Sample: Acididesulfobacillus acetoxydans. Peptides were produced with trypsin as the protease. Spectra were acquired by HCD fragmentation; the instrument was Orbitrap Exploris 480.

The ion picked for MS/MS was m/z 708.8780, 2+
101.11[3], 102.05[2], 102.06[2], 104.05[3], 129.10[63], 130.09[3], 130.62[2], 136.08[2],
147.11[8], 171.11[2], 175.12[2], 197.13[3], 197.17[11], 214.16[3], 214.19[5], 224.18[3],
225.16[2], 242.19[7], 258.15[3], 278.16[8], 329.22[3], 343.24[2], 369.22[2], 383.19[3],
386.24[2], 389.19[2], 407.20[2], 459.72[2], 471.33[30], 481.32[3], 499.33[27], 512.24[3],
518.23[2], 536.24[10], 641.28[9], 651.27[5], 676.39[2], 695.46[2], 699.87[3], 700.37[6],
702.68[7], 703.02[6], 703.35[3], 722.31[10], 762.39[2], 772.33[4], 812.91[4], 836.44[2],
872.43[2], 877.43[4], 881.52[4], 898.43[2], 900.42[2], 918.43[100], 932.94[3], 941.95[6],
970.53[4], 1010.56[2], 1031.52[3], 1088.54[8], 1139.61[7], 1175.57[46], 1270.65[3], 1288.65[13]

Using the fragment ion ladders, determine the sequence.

The precursor ion at m/z 708.8780 carries charge 2+, so its neutral mass is 1415.741 Da.

The y ions, taken from the C-terminus, build up from water plus a proton (19.018):
y1 147.11: +128.09 = K
y2 278.16: +131.05 = M
y3 407.20: +129.04 = E
y4 536.24: +129.04 = E
y5 651.27: +115.03 = D
y6 722.31: +71.04 = A
y8 918.43: +196.12 = possibly P + V (order not shown)
y9 1031.52: +113.09 = L/I
y10 1088.54: +57.02 = G
y11 1175.57: +87.03 = S
y12 1288.65: +113.08 = L/I
Mass difference, last y ion to MH+: 128.10 = K

The b ladder begins at 1.007 (a proton) and is read from the N-terminus:
b2 242.19: +241.18 = possibly K + L/I (order not shown)
b3 329.22: +87.03 = S
b4 386.24: +57.02 = G
b5 499.33: +113.09 = L/I
b7 695.46: +196.13 = possibly P + V (order not shown)
b ion 881.52: +186.06 = possibly W, or A + D, or E + G (order not shown)
b ion 1010.56: +129.04 = E
b ion 1139.61: +129.05 = E
b ion 1270.65: +131.04 = M
Going from the last b ion to the whole peptide (MH+ minus water): 128.09 = K

Result: KLSGL<gap 196.13>ADEEMK, incomplete where a mass is shown. Read L as L or I.

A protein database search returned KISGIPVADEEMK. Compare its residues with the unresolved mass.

196.13 Da is PV, whose residues add up to 196.121.
Whole peptide: calculated 1415.733 Da, measured 1415.741.

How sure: 0.99
Labelled peaks: 918.43 -> y8, 129.10 -> y1-H2O, 1175.57 -> y11, 471.33 -> a5, 499.33 -> b5, 1288.65 -> y12, 722.31 -> y6, 536.24 -> y4, 641.28 -> int(PVADEE), 1088.54 -> y10, 278.16 -> y2, 147.11 -> y1, 242.19 -> b2, 1139.61 -> b11, 700.37 -> parent-NH3^2, 214.19 -> a2, 651.27 -> y5, 881.52 -> b9, 101.11 -> a1, 699.87 -> parent-H2O^2, 383.19 -> int(PVAD), 512.24 -> int(PVADE), 258.15 -> int(ISG), 224.18 -> b2-H2O, 130.09 -> y1-NH3, 1270.65 -> b12, 197.13 -> int(PV), 481.32 -> b5-H2O, 329.22 -> b3, 104.05 -> immonium M, 1031.52 -> y9, 695.46 -> b7, 102.06 -> immonium E, 225.16 -> b2-NH3, 407.20 -> y3, 900.42 -> y8-H2O, 518.23 -> y4-H2O, 389.19 -> y3-H2O, 386.24 -> b4, 459.72 -> y8^2, 171.11 -> int(GI), 1010.56 -> b10, 369.22 -> b4-NH3